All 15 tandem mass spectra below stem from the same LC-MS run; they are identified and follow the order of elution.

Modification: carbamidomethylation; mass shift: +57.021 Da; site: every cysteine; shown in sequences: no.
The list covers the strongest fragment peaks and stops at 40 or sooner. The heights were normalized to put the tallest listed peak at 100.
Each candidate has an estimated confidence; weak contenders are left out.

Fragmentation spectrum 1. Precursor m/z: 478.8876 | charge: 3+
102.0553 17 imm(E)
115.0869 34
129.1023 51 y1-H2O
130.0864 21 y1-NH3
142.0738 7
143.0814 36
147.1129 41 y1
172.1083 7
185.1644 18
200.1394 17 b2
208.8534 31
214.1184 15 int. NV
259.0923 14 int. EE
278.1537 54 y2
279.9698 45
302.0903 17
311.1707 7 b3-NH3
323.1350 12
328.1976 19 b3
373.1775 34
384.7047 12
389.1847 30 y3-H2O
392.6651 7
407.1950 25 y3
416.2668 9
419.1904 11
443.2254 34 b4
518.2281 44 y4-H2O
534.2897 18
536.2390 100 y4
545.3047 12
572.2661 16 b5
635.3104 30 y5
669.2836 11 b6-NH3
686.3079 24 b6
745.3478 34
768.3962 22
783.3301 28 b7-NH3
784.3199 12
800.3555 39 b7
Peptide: KAQDENNVEEMK
Assignment confidence: almost certain, 99%

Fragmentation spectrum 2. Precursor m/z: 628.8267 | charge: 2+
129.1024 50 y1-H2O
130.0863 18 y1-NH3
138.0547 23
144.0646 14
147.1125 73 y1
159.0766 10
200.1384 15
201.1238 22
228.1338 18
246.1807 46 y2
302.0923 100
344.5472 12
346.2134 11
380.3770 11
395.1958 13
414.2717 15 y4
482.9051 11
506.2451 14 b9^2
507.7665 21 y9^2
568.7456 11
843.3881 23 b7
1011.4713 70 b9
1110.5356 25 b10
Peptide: LEERDEAPAVK
Assignment confidence: highly likely, 90%

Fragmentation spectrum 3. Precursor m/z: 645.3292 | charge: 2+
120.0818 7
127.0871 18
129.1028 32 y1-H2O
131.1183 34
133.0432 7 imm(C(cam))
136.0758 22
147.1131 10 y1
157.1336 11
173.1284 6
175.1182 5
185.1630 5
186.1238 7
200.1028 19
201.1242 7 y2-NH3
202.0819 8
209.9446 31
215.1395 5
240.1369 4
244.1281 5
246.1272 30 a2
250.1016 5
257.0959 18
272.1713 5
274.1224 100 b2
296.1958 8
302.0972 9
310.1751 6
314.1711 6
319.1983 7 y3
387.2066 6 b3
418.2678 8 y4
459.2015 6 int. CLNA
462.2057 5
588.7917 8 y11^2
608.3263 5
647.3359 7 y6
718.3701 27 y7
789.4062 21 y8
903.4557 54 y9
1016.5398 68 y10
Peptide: ICLNAANDVTAK
Assignment confidence: almost certain, 99%

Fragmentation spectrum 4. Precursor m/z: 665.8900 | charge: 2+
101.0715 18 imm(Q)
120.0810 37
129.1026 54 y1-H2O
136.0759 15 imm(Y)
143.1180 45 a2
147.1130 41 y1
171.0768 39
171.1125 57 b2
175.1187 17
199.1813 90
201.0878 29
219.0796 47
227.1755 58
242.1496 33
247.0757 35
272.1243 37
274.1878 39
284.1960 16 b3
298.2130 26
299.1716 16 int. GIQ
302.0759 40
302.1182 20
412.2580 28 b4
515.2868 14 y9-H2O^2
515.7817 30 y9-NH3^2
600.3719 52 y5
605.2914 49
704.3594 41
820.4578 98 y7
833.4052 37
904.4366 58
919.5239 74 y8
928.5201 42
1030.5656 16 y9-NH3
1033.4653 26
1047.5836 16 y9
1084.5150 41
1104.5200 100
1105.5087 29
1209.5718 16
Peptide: LGIQVGYPDKLK
Assignment confidence: almost certain, 99%
Another precursor seems to contribute: ILAEAEVSEDVR (2+), giving 175.1187 (y1); 227.1755 (b2); 274.1878 (y2); 298.2130 (b3); 605.2914 (y5); 704.3594 (y6); 833.4052 (y7); 904.4366 (y8); 1104.5200 (y10)

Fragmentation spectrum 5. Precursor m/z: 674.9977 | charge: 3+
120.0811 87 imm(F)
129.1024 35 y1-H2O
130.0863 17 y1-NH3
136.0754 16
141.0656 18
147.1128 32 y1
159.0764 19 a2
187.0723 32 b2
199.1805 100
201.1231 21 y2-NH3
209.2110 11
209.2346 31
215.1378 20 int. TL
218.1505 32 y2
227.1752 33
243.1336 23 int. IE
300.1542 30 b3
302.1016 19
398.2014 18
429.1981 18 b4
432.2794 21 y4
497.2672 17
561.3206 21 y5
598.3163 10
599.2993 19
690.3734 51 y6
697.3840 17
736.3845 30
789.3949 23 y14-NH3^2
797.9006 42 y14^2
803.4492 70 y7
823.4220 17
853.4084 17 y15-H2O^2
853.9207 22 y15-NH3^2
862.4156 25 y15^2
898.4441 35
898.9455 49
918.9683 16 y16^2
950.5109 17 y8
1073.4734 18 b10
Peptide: ADIEGEDKNTFLEETLAK
Assignment confidence: almost certain, 99%

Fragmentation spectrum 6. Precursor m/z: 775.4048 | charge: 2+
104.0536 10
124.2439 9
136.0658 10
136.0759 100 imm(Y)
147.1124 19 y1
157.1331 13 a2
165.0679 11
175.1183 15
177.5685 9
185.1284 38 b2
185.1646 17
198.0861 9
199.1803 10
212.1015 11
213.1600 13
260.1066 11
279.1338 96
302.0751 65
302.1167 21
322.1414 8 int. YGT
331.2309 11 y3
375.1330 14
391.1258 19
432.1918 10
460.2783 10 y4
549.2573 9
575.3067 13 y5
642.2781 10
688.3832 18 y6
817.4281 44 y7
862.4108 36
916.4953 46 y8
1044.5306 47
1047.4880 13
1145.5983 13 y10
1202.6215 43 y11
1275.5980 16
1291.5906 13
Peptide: LAYGTQVELDEIAK
Assignment confidence: almost certain, 99%
Another precursor seems to contribute: M(ox)QDLNAADVEAAMR (2+), giving 175.1183 (y1); 391.1258 (b3); 862.4108 (y8); 1047.4880 (y10); 1275.5980 (y12)

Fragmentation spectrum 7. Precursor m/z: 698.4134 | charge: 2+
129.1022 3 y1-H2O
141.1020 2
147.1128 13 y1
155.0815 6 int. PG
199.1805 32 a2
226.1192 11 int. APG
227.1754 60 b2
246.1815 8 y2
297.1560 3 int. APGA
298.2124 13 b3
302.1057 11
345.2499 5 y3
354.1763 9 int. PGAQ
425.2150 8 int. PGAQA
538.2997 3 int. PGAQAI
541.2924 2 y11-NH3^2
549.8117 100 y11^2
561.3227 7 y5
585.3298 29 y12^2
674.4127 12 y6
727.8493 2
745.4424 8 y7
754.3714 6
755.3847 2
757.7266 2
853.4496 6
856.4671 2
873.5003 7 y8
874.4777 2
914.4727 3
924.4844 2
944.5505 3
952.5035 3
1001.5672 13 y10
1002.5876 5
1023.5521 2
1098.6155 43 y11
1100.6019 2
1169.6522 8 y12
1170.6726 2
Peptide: LLAPGAQAITDVVK
Assignment confidence: almost certain, 99%

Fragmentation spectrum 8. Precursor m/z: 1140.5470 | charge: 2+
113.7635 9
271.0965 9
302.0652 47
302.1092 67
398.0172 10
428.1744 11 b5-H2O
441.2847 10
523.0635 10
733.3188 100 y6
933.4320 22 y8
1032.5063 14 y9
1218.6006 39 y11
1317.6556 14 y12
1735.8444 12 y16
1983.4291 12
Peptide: SAADTVSETTVSVVSLPNDEMK
Assignment confidence: highly likely, 90%

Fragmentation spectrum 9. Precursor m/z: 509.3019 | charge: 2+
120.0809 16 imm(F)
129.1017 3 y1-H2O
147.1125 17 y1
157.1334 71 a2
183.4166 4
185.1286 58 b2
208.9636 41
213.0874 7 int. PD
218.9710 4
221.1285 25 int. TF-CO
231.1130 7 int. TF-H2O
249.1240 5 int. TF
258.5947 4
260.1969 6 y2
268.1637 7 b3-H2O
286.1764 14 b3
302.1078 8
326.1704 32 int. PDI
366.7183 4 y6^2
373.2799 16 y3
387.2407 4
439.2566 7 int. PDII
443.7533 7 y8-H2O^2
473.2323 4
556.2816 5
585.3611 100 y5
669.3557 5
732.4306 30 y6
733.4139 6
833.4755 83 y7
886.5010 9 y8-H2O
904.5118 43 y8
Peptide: IATFPDIIK
Assignment confidence: almost certain, 99%

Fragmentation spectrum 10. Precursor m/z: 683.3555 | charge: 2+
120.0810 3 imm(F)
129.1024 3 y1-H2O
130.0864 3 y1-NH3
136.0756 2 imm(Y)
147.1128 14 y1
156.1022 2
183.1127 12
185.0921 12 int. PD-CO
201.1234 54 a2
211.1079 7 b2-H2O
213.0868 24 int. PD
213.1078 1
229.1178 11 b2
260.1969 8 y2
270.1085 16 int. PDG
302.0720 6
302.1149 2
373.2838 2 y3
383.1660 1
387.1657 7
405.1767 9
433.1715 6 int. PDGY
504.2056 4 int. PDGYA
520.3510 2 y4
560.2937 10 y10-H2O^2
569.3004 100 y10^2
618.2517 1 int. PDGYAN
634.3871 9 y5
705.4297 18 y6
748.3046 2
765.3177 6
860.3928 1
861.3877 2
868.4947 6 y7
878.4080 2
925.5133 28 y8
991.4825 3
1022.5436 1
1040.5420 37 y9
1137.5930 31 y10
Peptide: EVPDGYANFLIK
Assignment confidence: almost certain, 99%

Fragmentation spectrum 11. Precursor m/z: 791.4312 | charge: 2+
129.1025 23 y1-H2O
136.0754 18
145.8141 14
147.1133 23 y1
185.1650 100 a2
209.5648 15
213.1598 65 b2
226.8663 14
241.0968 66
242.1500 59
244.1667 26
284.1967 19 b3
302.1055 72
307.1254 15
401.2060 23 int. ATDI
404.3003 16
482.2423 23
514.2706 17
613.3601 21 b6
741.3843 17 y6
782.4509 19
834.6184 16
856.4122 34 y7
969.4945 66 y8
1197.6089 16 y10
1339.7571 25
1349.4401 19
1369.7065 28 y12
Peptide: LVATDIIDTLENHK
Assignment confidence: almost certain, 99%

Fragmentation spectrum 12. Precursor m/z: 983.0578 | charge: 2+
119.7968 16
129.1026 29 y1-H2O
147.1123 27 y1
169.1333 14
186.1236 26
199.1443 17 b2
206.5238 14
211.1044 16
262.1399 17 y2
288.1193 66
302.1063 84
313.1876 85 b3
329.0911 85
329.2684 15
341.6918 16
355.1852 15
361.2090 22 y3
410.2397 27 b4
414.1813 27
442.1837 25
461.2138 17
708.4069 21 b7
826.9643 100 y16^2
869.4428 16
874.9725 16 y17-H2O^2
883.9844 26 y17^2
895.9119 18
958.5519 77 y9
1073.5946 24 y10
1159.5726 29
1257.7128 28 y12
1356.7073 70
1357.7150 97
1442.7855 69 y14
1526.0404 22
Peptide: VVNPLGQAIDGLGEIKVDK
Assignment confidence: almost certain, 99%

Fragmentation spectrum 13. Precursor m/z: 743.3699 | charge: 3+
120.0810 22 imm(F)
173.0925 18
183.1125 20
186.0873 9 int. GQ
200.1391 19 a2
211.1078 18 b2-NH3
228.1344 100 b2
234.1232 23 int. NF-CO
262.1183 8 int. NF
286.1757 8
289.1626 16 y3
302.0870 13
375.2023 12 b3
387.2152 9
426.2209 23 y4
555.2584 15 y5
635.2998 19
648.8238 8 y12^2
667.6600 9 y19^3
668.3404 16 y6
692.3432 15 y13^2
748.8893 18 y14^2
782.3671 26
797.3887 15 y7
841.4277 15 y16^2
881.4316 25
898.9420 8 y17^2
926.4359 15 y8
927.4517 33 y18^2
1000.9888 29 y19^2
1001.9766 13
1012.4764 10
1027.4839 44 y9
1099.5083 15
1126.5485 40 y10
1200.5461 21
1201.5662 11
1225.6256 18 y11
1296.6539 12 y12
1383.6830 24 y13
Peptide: INFGDGQLSAVVTEELEHGGR
Assignment confidence: almost certain, 99%
Another precursor seems to contribute: TAITSMVFPTMMR (2+), giving 173.0925 (b2); 286.1757 (b3); 635.2998 (y5); 782.3671 (y6); 881.4316 (y7); 1012.4764 (y8); 1099.5083 (y9)

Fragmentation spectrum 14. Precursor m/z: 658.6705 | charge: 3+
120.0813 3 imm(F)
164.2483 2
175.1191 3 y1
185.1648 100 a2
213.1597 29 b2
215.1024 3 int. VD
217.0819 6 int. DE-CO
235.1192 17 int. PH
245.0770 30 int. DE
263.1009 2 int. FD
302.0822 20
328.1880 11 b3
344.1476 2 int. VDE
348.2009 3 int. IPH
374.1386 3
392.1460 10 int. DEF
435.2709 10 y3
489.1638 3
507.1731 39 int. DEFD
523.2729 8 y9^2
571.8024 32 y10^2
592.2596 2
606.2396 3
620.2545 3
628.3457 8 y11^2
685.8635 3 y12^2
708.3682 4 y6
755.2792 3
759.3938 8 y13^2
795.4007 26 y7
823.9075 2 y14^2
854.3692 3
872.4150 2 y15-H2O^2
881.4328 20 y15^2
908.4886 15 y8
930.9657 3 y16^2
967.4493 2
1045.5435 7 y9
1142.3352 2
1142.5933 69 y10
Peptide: IVDEFDIPHISTGDIFR
Assignment confidence: almost certain, 99%

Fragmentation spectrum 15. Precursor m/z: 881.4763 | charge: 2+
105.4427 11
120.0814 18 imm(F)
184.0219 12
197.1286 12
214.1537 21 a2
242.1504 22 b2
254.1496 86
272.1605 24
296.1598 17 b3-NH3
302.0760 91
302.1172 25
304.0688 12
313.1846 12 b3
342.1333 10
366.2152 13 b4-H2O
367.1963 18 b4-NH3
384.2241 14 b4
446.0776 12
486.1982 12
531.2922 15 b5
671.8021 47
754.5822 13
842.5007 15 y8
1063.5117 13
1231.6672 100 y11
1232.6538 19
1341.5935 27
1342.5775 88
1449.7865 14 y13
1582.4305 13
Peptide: QLAAFPEYPSGLDILK
Assignment confidence: highly likely, 90%

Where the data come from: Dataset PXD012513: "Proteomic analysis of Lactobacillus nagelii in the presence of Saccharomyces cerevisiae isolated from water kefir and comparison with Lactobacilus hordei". Cultures TCA-precipitated, acetone washed, urea lysis with glass-bead disruption, DTT reduction, chloroacetamide alkylation, trypsin digestion, C18 desalting; nanoLC C18 120 min gradient on Q Exactive HF, data-dependent HCD, label-free. Sample details: organism: Liquorilactobacillus hordei; strain: TMW 1.1822; material: whole culture cells; treatment: none (single culture); time: 10 hour; medium: water kefir medium. For digestion, trypsin was used. Precursors were fragmented using HCD; instrument: Q Exactive HF.